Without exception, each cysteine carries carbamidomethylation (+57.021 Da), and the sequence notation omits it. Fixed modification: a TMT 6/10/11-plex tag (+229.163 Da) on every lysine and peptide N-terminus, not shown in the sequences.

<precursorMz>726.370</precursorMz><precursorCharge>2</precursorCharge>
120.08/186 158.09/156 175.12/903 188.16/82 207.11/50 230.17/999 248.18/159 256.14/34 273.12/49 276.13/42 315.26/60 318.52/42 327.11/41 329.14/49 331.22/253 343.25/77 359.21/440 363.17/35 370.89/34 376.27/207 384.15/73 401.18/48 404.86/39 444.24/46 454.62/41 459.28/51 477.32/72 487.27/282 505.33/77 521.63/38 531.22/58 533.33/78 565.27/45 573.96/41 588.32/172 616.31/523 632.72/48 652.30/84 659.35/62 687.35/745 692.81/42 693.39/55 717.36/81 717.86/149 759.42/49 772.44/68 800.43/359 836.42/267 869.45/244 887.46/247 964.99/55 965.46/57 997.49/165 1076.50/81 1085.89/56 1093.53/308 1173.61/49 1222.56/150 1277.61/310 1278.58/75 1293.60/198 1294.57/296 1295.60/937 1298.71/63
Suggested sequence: EQEAISFQDR
ID confidence: 0.99
Mods: only the fixed ones | Elemental formula: C59[13C]4H99N16[15N]O22 | Bond coverage: 7 of 9 | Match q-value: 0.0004 | From protein: Coiled-coil domain-containing protein 91 (CCDC91, Q7Z6B0) | Measured neutral mass: 1450.725 Da | Order not shown by the fragments: F7-D9
Annotated peaks:
120.08,Imm-F
158.09,y1-NH3
175.12,y1
230.17,cleaved tag
273.12,y2-NH3
276.13,internal FQ
329.14,internal QEA
331.22,a1
359.21,b1
363.17,internal SFQ
401.18,y3-NH3
459.28,a2
487.27,b2
565.27,y4
588.32,a3
616.31,b3
652.30,y5
687.35,b4
717.36,p-H2O++
717.86,p-NH3++
772.44,a5
800.43,b5
836.42,y7
869.45,b6-H2O
887.46,b6
965.46,y8
1076.50,y9-NH3
1093.53,y9
1277.61,b9

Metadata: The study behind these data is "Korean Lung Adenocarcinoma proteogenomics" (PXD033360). Sampled organism(s): Homo sapiens. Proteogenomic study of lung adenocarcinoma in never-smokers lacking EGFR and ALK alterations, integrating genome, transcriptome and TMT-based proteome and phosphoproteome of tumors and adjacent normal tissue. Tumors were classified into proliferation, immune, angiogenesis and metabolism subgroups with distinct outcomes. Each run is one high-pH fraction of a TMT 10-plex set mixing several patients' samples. Experimental condition: material: lung tissue; clinical group: never-smoker lung adenocarcinoma without EGFR or ALK alteration; extract: tryptic peptides, high-pH reversed-phase fraction, global proteome; fraction: 8. The protease used was trypsin. Note that the data were acquired on Q Exactive with HCD fragmentation.